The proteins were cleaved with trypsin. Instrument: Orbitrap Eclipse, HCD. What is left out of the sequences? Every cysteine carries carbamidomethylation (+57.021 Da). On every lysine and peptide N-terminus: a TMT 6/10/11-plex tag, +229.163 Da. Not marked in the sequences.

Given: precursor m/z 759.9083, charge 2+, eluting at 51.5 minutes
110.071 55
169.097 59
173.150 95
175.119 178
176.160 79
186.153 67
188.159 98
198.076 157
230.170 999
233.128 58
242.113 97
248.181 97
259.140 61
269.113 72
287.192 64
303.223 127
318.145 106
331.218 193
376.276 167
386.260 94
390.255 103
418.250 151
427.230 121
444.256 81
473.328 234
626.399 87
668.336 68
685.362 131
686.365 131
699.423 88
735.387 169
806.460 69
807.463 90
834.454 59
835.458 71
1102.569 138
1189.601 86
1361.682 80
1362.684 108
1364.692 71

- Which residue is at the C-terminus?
  Arginine, R.

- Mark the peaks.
  * 175.12 = y1 +R
* 444.26 = y4 +PAT
* 685.36 = y7 +PGS
* 331.22 = b1 +T
* 418.25 = b2 +S
* 735.39 = b5 +PYG
* 834.45 = b6 +V
* 259.14 = y2-NH3
* 427.23 = y4-NH3
* 668.34 = y7-NH3
* 303.22 = a1
* 390.26 = a2
* 806.46 = a6
* 242.11 = internal PGS
* 318.15 = internal PYG
* 230.17 = whole tag

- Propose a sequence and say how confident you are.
  TSPYGVPGSPATR (firm)

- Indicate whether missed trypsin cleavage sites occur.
  None were missed.

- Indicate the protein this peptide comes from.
  Potassium/sodium hyperpolarization-activated cyclic nucleotide-gated channel 2 (Hcn2, O88703), residues 763 to 775.

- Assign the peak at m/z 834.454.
  That's b6 at m/z 834.454, in other words the first 6 residues (TSPYGV), charge 1+.

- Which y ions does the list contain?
  y1, y4 and y7.